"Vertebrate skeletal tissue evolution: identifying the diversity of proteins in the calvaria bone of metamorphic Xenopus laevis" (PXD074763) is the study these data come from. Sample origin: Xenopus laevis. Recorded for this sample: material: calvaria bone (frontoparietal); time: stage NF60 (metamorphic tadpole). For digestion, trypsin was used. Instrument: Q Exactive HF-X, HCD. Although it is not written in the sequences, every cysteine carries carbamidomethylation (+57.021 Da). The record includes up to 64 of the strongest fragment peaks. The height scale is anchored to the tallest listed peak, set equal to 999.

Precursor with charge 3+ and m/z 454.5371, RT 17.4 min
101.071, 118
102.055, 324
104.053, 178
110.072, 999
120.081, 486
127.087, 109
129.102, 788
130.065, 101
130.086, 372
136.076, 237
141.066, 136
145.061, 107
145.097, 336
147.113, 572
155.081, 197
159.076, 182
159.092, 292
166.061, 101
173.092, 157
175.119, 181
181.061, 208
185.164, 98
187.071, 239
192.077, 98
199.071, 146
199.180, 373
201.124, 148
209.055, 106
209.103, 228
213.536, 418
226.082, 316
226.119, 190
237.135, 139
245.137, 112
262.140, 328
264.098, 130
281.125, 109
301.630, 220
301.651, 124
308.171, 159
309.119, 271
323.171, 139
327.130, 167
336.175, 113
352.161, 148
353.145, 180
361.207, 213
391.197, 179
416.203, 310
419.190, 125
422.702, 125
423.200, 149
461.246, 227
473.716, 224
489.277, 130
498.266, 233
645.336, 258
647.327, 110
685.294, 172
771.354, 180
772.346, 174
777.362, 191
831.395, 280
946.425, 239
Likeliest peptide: ENTADGEFHVDK
P(correct): 99%
Mods: none
Theoretical neutral mass: 1360.5895 Da
Share of listed intensity explained: 44%
Bond coverage: 7 of 11
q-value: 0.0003
Order taken from the database: E1-A4, G6-E7
What each peak is:
ion	m/z
a1	102.055
imm(H)	110.072
imm(F)	120.081
y1-H2O	129.102
y1-NH3	130.086
y1	147.113
b2-H2O	226.082
y2	262.140
y5^2	323.171
b3-H2O	327.130
internal HVD	352.161
y3	361.207
y7^2	416.203
y8^2	473.716
y4	498.266
y5	645.336
y7	831.395
y8	946.425